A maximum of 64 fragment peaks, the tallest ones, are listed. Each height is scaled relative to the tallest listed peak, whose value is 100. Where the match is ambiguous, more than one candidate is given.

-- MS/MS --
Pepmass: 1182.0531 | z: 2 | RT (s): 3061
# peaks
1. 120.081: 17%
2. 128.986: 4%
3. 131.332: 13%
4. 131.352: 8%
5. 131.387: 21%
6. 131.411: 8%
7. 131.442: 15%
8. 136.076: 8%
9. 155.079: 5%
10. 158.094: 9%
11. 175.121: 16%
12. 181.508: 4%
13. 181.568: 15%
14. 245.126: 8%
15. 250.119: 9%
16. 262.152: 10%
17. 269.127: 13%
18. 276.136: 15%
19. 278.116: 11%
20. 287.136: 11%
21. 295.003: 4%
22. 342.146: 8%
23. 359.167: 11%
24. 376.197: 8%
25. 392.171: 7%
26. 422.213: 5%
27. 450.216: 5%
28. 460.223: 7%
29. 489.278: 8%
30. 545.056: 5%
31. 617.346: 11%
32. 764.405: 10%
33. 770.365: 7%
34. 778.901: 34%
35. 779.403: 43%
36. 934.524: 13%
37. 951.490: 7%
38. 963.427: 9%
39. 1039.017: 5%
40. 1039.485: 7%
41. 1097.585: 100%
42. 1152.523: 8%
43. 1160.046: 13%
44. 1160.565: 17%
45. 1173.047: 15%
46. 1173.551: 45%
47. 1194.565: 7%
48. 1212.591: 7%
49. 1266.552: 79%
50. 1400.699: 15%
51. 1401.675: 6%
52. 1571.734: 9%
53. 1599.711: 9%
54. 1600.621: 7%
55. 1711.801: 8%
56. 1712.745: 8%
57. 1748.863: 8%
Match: ATNYNAGDRSTDYGIFQINSR
Probability: 99%
Monoisotopic mass: 2362.0938 Da
Explained intensity: 70%
Backbone bonds with an ion: 12 of 20
From protein: Lysozyme C (LYZ, P61626)
Position in protein: 60-80
Order taken from the database: A1-N3, Y4-D8, S10-T11, G14-I15
Labelled peaks: 175.121 y1, 262.152 y2, 376.197 y3, 489.278 y4, 617.346 y5, 764.405 y6, 934.524 y8, 1097.585 y9, 1212.591 y10, 1400.699 y12, 778.901 y13(2+), 1039.017 y18(2+), 287.136 b3, 963.427 b9, 1266.552 b12, 1599.711 b15, 158.094 y1-17, 245.126 y2-17, 359.167 y3-17, 1711.801 y15-17, 155.079 b2-18, 269.127 b3-18, 1173.047 parent-18(2+), 1173.551 parent-17(2+), 250.119 internal NY-28, 276.136 internal FQ, 278.116 internal NY, 120.081 immonium F, 136.076 immonium Y, 779.403 y13(2+) M+1

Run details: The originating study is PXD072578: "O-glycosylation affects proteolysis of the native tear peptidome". Sample organism: Homo sapiens. Experimental condition: material: tear fluid; extract: endogenous peptides (10 kDa filtrate). The experiment did not involve protease digestion of the sample. Instrument: Orbitrap Eclipse; fragmentation: HCD.